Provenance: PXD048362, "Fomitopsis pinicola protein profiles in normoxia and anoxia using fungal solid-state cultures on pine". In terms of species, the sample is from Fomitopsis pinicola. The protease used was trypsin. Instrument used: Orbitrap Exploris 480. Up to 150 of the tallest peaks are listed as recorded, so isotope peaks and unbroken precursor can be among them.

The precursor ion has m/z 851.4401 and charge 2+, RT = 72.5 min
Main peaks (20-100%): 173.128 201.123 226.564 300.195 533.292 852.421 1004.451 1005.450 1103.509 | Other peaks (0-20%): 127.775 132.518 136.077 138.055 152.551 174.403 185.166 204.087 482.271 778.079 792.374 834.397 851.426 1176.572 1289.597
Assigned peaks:
173.128  a2+
201.123  b2+
300.195  b3+
533.292  y5+
792.374  y8+
1004.451  y10+
1005.450  y10+ iso1
1103.509  y11+
1289.597  y12+
Call: TVVIWVPDSGN[+0.9840]GTVEK
Confidence: fairly confident
Mods: deamidation on N11
Elemental formula: C76H120N18O26
Monoisotopic mass: 1700.8621 Da
Bonds covered: 7 of 15
Protein match: tyrosinase (FOMPIDRAFT_33295, S8EQQ2)
Position in protein: 158-173
Neutral mass: 1700.866 Da
Stretches of unproven order: T1-V2, P7-D8, S9-N11, G12-K16